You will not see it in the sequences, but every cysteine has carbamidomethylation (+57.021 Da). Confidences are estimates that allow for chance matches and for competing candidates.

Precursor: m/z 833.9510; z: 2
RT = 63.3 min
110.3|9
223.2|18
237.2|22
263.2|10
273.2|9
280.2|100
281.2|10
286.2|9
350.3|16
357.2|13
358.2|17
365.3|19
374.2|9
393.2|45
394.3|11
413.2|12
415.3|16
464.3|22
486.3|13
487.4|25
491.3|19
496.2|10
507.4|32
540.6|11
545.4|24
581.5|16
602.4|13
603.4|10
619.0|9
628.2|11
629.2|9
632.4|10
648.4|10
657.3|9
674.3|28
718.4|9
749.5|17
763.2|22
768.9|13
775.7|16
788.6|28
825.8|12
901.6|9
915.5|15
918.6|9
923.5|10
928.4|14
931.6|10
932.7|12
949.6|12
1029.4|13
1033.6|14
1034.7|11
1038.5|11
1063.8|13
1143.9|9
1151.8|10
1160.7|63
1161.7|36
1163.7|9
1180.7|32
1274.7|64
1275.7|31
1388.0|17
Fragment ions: 280.2: b2, 1274.7: y11, 1160.7: y10, 393.2: b3, 1161.7: y10 isotope, 507.4: b4, 1180.7: b10, 1275.7: y11 isotope, 788.6: b7-NH3, 487.4: y4, 763.2: y13++, 365.3: a3, 749.5: y6, 1388.0: y12, 357.2: y3-NH3, 1063.8: y9, 602.4: y5, 932.7: y8-NH3, 949.6: y8, 394.3: b3 isotope, 931.6: y8-H2O, 918.6: b8, 110.3: imm. H, 1163.7: b10-NH3, 374.2: y3, 901.6: b8-NH3, 718.4: b6
Peptide: (+43.01)-VHINPNSLFDIQVK [strong, 85%]; anything else [very weak, 15%]
Chemical formula: C75H119N21O22
Calculated mass: 1665.8839 Da
Mass error: +2.2 ppm
From protein: Glycogen phosphorylase, muscle form (PYGM, P11217)
Measured neutral mass: 1665.887 Da
Residues the ladder does not order: S7-L8, Q12-K14

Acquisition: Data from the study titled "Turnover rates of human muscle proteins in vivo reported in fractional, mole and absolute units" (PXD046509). Sample: Homo sapiens. Three physically active volunteers drank deuterium oxide daily for 12 days, with vastus lateralis biopsies taken on days 8 and 12. Label-free proteomics measured protein abundance and fractional turnover from peptide mass isotopomer changes, to compare turnover in fractional, molar and absolute units. Experimental condition: material: vastus lateralis muscle; clinical group: healthy, physically active; treatment: daily deuterium oxide (D2O) intake; time: day 8 of D2O intake. Digestion protease: trypsin. Instrument: Q Exactive HF; fragmentation: HCD. Expect fragment mass errors of up to 0.5 m/z.